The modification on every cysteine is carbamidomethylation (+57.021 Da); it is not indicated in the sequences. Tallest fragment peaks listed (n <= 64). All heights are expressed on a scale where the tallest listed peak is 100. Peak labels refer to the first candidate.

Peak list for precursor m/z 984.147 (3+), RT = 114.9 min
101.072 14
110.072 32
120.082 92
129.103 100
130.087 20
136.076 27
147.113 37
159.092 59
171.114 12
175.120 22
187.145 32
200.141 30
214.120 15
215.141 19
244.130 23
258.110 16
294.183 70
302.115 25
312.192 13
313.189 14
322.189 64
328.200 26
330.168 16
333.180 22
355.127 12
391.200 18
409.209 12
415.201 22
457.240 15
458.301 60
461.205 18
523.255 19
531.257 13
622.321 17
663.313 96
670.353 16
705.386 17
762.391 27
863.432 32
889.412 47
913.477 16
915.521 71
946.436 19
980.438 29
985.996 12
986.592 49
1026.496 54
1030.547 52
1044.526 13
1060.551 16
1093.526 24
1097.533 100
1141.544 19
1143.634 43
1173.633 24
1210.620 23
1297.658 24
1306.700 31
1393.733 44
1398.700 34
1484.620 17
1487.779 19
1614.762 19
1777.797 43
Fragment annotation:
- 147.113: y(1)
- 294.183: y(2)
- 409.209: y(3)
- 523.255: y(4)
- 622.321: y(5)
- 980.438: y(8)
- 1093.526: y(9)
- 1777.797: y(15)
- 889.412: y(15)++
- 1097.533: y(19)++
- 200.141: b(2)
- 328.200: b(3)
- 457.240: b(4)
- 670.353: b(6)
- 913.477: b(9)
- 1060.551: b(10)
- 1173.633: b(11)
- 985.996: b(18)++
- 129.103: y(1)-H2O
- 130.087: y(1)-NH3
- 391.200: y(3)-H2O
- 244.130: int(VSG)
- 312.192: int(LPT)
- 461.205: int(PTFD)
- 101.072: immonium Q
- 110.072: immonium H
- 120.082: immonium F
Assignment: AKQENVSGVFLPTFDSHINEDVNDFK
Chance of being right: 99%
PTMs: none; Cleavages seen: 15 of 25; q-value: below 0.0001; Order not fixed by the main ion series: A1-K2, N5-V6, G8-V9, P12-H17, N19-D21

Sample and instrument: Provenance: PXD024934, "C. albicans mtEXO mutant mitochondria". In terms of species, the sample is from Candida albicans. Conditions of this sample: material: isolated mitochondria; extract: FASP trypsin digest. The proteins had been digested by trypsin. Fragmentation was carried out by HCD, with LTQ Orbitrap Elite as the instrument.